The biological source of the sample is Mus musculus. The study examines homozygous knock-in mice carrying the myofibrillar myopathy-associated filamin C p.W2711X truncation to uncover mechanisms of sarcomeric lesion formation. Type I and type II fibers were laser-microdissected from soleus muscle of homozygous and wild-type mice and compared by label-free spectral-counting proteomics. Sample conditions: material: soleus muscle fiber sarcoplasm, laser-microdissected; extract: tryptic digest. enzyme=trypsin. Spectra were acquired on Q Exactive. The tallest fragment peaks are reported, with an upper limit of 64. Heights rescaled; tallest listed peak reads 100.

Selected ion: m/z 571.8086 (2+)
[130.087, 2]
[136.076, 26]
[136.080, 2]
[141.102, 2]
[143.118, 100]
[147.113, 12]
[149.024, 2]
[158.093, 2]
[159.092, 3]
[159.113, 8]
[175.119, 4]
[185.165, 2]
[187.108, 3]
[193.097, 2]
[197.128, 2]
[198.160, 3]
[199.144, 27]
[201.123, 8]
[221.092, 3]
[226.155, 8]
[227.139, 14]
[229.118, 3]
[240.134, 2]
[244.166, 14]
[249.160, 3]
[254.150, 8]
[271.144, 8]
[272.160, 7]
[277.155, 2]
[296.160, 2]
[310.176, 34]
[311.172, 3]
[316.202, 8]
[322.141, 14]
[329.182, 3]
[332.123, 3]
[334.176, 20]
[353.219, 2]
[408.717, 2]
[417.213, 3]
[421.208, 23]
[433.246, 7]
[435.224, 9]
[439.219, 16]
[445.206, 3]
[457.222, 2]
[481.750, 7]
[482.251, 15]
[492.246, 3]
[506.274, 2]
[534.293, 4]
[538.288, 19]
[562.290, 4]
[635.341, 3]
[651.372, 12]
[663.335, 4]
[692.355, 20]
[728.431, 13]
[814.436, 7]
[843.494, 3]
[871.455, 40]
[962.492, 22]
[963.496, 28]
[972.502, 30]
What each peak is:
- 147.113: y1
- 310.176: y2
- 439.219: y3
- 538.288: y4
- 651.372: y5
- 814.436: y6
- 871.455: y7
- 972.502: y8
- 272.160: b2
- 329.182: b3
- 492.246: b4
- 130.087: y1-NH3
- 421.208: y3-H2O
- 254.150: b2-H2O
- 311.172: b3-H2O
- 143.118: a1
- 244.166: a2
- 193.097: int GY-CO
- 201.123: int VE-CO
- 221.092: int GY
- 229.118: int VE
- 249.160: int YI-CO
- 277.155: int YI
- 322.141: int TGY
- 334.176: int GYI
- 433.246: int GYIV
- 435.224: int TGYI
- 136.076: Y immonium
Candidate peptides:
1. (cam)-ITGYIVEYK 0.85
2. something else 0.15
PTMs: carbamidomethylation on the N-terminus; Mass error: +0.6 ppm; Matched intensity: 64%; Bond coverage: 8 of 8; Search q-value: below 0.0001; Source protein: Titin (Ttn, A2ASS6); Neutral mass: 1141.603 Da; Residues whose order the peaks leave open: none